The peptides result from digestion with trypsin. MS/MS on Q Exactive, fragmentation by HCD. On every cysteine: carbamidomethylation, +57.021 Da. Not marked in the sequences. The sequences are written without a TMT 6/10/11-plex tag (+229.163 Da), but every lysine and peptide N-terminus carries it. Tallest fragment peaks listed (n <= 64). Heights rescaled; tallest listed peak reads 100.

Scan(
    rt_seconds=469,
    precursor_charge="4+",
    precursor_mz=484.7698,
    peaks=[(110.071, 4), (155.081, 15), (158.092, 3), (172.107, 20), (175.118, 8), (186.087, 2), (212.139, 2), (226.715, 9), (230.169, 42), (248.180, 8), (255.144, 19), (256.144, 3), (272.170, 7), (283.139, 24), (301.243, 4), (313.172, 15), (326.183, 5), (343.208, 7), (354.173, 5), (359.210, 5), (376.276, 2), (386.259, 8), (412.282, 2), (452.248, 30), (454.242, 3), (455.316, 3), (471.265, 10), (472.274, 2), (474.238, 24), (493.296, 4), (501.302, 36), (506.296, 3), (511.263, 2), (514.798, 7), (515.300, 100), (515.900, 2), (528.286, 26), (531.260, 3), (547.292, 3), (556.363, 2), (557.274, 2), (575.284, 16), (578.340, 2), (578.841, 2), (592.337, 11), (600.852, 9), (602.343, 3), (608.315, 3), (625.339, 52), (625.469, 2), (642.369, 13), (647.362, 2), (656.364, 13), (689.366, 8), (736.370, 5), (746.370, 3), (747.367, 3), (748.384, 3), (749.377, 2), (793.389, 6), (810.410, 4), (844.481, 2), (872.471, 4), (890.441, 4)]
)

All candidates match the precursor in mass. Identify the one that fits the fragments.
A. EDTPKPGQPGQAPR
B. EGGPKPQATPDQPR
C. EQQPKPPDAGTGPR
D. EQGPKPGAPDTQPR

A

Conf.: 99%
What each peak is:
175.118 y1
272.170 y2
343.208 y3
172.107 y3++
471.265 y4
528.286 y5
625.339 y6
313.172 y6++
810.410 y8
454.242 y9++
359.210 b1
474.238 b2
575.284 b3
515.300 b5++
592.337 b7++
656.364 b8++
158.092 y1-NH3
255.144 y2-NH3
326.183 y3-NH3
511.263 y5-NH3
608.315 y6-NH3
736.370 y7-NH3
793.389 y8-NH3
890.441 y9-NH3
557.274 b3-H2O
506.296 b5-H2O++
647.362 b8-H2O++
872.471 b13-H2O++
547.292 a3
155.081 PG internal
186.087 GQ internal
283.139 PGQ internal
354.173 PGQA internal
455.316 PK internal
556.363 TPK internal
230.169 intact tag
256.144 y2-NH3 isotope
472.274 y4 isotope